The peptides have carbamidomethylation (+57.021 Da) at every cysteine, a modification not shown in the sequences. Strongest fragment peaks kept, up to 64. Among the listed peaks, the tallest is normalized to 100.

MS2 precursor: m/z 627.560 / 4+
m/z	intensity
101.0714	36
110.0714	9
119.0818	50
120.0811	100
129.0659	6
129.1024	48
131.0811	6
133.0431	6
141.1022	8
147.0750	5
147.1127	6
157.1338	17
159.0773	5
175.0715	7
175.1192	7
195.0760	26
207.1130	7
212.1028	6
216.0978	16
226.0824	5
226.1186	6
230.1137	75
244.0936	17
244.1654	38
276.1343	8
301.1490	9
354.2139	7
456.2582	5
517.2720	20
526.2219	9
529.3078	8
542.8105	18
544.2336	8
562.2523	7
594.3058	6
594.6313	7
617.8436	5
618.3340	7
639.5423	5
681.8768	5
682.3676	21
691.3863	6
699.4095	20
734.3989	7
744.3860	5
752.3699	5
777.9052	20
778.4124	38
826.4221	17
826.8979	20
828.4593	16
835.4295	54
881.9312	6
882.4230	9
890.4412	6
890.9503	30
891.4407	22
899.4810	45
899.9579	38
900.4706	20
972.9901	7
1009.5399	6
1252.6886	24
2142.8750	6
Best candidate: TQASSSFQDSSQPAGKAEGIREPK picked at isotope +1
Certainty: very likely
Chemical formula: C104H168N32O40; Matched intensity: 70%; Cleavages seen: 14 of 23; Measured neutral mass: 2506.211 Da (M+1 peak)
Fragment ions:
101.0714	36	imm. Q
110.0714	9	none
119.0818	50	none
120.0811	100	imm. F
129.0659	6	int(AG)
129.1024	48	y1-H2O
131.0811	6	int(AS-CO)
133.0431	6	none
141.1022	8	none
147.0750	5	int(SS-CO)
147.1127	6	y1
157.1338	17	none
159.0773	5	int(AS)
175.0715	7	int(SS)
175.1192	7	none
195.0760	26	none
207.1130	7	none
212.1028	6	b2-H2O
216.0978	16	int(SQ)
226.0824	5	none
226.1186	6	int(QP)
230.1137	75	b2
244.0936	17	int(QD)
244.1654	38	y2
276.1343	8	int(FQ)
301.1490	9	b3
354.2139	7	int(PAGK)
456.2582	5	int(EGIR)
517.2720	20	none
526.2219	9	none
529.3078	8	y4
542.8105	18	y10^2
544.2336	8	b6-H2O
562.2523	7	b6
594.3058	6	none
594.6313	7	none
617.8436	5	y12-H2O^2
618.3340	7	y12-NH3^2
639.5423	5	none
681.8768	5	y13-H2O^2
682.3676	21	y13-NH3^2
691.3863	6	none
699.4095	20	y6
734.3989	7	y14^2
744.3860	5	none
752.3699	5	none
777.9052	20	y15^2
778.4124	38	y15^2 isotope
826.4221	17	y16-H2O^2
826.8979	20	none
828.4593	16	y7
835.4295	54	y16^2
881.9312	6	none
882.4230	9	none
890.4412	6	y17-H2O^2
890.9503	30	y17-NH3^2
891.4407	22	none
899.4810	45	y8
899.9579	38	none
900.4706	20	none
972.9901	7	y18^2
1009.5399	6	none
1252.6886	24	y12
2142.8750	6	none

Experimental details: The sample comes from Homo sapiens. Proteins were subjected to digestion with trypsin. Fragmentation: HCD.